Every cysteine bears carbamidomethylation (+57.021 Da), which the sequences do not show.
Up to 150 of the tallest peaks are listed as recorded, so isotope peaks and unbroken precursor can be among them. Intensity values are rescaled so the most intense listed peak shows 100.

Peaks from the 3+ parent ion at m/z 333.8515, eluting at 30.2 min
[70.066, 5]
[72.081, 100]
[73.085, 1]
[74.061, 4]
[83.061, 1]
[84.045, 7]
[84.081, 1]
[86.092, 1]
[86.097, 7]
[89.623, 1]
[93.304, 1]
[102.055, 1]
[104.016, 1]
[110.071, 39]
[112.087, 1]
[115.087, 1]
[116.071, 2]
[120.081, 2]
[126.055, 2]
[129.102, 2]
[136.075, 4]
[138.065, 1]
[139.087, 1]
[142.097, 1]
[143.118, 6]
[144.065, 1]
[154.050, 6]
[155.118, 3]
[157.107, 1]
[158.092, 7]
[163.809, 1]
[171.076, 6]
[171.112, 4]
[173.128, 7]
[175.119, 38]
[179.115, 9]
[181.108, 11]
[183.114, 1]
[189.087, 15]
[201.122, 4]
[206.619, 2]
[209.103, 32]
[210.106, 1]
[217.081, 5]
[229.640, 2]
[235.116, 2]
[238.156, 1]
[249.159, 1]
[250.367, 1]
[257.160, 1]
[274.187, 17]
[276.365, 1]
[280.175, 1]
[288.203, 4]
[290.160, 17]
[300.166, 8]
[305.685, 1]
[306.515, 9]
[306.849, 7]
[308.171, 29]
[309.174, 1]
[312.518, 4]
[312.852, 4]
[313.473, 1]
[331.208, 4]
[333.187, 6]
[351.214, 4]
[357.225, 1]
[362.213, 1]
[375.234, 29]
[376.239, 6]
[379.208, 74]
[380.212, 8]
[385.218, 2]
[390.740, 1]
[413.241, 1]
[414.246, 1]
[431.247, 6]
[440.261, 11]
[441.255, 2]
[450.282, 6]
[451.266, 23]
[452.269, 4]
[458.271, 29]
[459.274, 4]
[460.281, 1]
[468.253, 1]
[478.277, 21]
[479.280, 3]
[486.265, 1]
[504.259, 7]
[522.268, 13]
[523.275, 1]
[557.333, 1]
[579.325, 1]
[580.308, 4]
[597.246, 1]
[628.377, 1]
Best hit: HAVAVM(+15.99)TVR
Est. probability: 99%
Alternative assignments: n/a
Modifications: oxidation on M6; Chemical formula: C42H74N14O12S; Calculated monoisotopic mass: 998.5331 Da; Precursor error: -0.5 ppm; Precursor neutral mass: 998.533 Da; Order not shown by the fragments: H1-A2
Peaks accounted for:
immonium V 72.081
immonium V iso1 73.085
immonium T 74.061
immonium H 110.071
immonium R-NH3 112.087
AV-CO internal 143.118
y1-H2O 157.107
y1-NH3 158.092
AV internal 171.112
TV-CO internal 173.128
y1 175.119
y3-H2O^2 179.115
a2 181.108
TV-H2O internal 183.114
TV internal 201.122
b2 209.103
b2 iso1 210.106
y2-NH3 257.160
y2 274.187
a3 280.175
b3-H2O 290.160
b3 308.171
b3 iso1 309.174
prec-CH4SO^3 312.518
prec-CH4SO^3 iso1 312.852
a4 351.214
y3-H2O 357.225
y3 375.234
y3 iso1 376.239
b4 379.208
b4 iso1 380.212
a5 450.282
y4-CH4SO 458.271
y4-CH4SO iso1 459.274
y4-CH4SO iso2 460.281
b5 478.277
b5 iso1 479.280
y4-H2O 504.259
y4 522.268
y4 iso1 523.275
y6-CH4SO 628.377

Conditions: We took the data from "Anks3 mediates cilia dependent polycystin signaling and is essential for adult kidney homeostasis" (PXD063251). Organism(s): Mus musculus. Anti-Anks3 immunoprecipitation with Protein G magnetic beads; SDS-PAGE, 75 kDa band excised, in-gel reduction, alkylation and trypsin digestion; nanoACQUITY C18 nanoLC, Orbitrap HCD MS/MS, label-free quantitation, triplicate injections. Sample conditions: strain: Pkd1 flox/flox; Pax8rtTA; TetOCre; material: primary kidney cell culture; extract: anti-Anks3 immunoprecipitate, 75 kDa gel band. The peptides come from proteins digested with trypsin. These spectra were measured on Q Exactive Plus.